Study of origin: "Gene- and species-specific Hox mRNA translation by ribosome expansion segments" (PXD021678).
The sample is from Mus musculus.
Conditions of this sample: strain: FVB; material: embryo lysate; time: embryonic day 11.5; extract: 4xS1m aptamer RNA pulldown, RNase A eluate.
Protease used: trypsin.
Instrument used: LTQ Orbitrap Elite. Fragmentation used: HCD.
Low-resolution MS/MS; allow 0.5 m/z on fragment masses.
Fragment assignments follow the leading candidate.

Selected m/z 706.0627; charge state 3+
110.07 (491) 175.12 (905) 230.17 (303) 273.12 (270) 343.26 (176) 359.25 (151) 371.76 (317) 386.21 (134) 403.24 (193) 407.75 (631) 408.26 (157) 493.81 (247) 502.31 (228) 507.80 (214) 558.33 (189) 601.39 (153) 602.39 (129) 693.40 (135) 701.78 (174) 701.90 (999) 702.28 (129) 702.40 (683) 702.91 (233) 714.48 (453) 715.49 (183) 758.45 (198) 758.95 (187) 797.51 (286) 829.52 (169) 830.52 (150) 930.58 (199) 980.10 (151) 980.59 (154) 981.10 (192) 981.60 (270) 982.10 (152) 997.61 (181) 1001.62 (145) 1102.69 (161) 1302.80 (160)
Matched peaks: 175.12 y1 +R | 403.24 y3 +LD | 502.31 y4 +V | 601.39 y5 +V | 714.48 y6 +L | 829.52 y7 +D | 930.58 y8 +T | 1001.62 y9 +A | 1102.69 y10 +T | 1302.80 y12 +AE | 343.26 b1 +[+229.1629]-I | 407.75 b5++ | 507.80 b7++ +AE | 558.33 b8++ +T | 701.90 b11++ +ATD | 758.45 b12++ +L | 273.12 y2-NH3 | 386.21 y3-NH3 | 797.51 b5-NH3 | 997.61 b7-NH3 | 715.49 y6 iso1
Candidate: [+229.1629]-ILRSDAETATDLVVLDR (high)
Formula: C88[13C]4H159N24[15N]O31
Mass error: -3.6 ppm
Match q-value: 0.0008
From protein: Endoribonuclease Dicer (Dicer1, Q8R418)
Taxon: Mus musculus
Measured neutral mass: 2115.166 Da
Order taken from the database: L2-D5, A6-E7, L15-D16